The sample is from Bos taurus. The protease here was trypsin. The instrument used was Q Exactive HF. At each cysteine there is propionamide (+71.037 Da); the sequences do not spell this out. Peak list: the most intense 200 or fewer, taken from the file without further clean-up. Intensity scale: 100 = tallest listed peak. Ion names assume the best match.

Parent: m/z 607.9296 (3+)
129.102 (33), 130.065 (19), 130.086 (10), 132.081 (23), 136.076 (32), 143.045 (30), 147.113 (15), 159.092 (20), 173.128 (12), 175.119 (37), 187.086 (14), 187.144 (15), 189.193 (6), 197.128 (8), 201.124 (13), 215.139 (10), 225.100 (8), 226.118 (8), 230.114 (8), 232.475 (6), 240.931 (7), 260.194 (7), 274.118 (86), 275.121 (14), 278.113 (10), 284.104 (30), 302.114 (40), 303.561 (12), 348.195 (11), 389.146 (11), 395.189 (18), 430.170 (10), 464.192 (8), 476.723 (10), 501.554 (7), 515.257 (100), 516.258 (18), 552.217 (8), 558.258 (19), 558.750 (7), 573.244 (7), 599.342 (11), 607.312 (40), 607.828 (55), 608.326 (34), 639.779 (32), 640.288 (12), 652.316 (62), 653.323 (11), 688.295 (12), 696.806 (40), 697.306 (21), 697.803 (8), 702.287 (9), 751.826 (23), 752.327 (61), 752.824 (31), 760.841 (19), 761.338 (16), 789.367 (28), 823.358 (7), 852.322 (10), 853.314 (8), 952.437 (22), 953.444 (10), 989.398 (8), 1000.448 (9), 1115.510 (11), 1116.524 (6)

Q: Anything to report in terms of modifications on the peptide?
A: No, none to report.

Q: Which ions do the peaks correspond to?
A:
- 175.119: y1
- 515.257: y4
- 652.316: y5
- 789.367: y6
- 395.189: y6(2+)
- 952.437: y7
- 476.723: y7(2+)
- 1115.510: y8
- 558.258: y8(2+)
- 639.779: y9(2+)
- 696.806: y10(2+)
- 760.841: y11(2+)
- 302.114: b2
- 430.170: b3
- 688.295: y10-17(2+)
- 751.826: y11-18(2+)
- 752.327: y11-17(2+)
- 284.104: b2-18
- 852.322: b6-18
- 853.314: b6-17
- 274.118: a2
- 226.118: internal PQ
- 278.113: internal NY
- 464.192: internal YYH
- 136.076: immonium Y
- 159.092: immonium W
- 275.121: a2 M+1
- 516.258: y4 M+1
- 653.323: y5 M+1
- 697.306: y10(2+) M+1
- 697.803: y10(2+) M+2
- 752.824: y11-17(2+) M+1
- 761.338: y11(2+) M+1
- 953.444: y7 M+1

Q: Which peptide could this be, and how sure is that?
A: DWQNYYYHHPQDR
Chance of being right: 99%
Could also be: none close

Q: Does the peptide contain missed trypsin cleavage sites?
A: Missed sites: 0.

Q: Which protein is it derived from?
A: Heterogeneous nuclear ribonucleoprotein U-like protein 2 (HNRNPUL2, E1BNQ9), residues 723 to 735.